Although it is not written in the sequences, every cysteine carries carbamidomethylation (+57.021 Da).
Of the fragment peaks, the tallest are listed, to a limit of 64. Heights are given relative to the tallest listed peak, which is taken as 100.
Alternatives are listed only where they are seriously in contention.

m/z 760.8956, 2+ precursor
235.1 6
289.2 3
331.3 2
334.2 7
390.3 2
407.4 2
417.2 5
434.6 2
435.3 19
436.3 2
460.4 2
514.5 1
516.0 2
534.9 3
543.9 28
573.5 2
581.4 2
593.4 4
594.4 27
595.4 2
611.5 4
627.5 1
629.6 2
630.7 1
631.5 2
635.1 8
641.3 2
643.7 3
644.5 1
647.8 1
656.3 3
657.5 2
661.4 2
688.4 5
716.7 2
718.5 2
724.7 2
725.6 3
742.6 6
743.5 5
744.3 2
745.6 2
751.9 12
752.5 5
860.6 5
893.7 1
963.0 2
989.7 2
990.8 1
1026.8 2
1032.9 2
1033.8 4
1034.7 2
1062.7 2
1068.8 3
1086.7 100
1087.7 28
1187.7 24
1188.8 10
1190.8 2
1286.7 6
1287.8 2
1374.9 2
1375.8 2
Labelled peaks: b2 at 235.1 | y3 at 331.3 | b3 at 334.2 | b4-H2O at 417.2 | b4 at 435.3 | b4 iso1 at 436.3 | y4 at 460.4 | y10-H2O++ at 534.9 | y10++ at 543.9 | y5 at 573.5 | y11++ at 594.4 | y6 at 688.4 | y13++ at 725.6 | p-H2O++ at 751.9 | y8 at 860.6 | y9 at 989.7 | y9 iso1 at 990.8 | y10 at 1086.7 | y10 iso1 at 1087.7 | y11 at 1187.7 | y11 iso1 at 1188.8 | y12 at 1286.7 | y12 iso1 at 1287.8
Possible identities:
1. AYVTPETADIEALK	very high
Modifications: none | Molecular formula: C68H109N15O24 | Calculated mass: 1519.7770 Da | Error: -0.2 ppm | Share of listed intensity explained: 75% | Backbone bonds with an ion: 10 of 13

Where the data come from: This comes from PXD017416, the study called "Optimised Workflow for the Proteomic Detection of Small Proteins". Sampled organism(s): Bacillus subtilis subsp. subtilis str. 168. Cells sonicated; optional small-protein enrichment on 8.5 nm pore styrene-divinylbenzene resin; TCEP/iodoacetamide; digestion with trypsin, Lys-C or Arg-C (RapiGest in main experiment); C18 tips; nanoLC C18 20 cm; top20 CID on Orbitrap Elite or top10 HCD on Q Exactive. Experimental condition: strain: 168 trp+; material: cells (intracellular proteins); extract: Lys-C digest; method: LTQ Orbitrap Elite, CID. Protease for the digest: trypsin. Fragmentation technique: CID. MS2 resolution: low (0.5 m/z tolerance).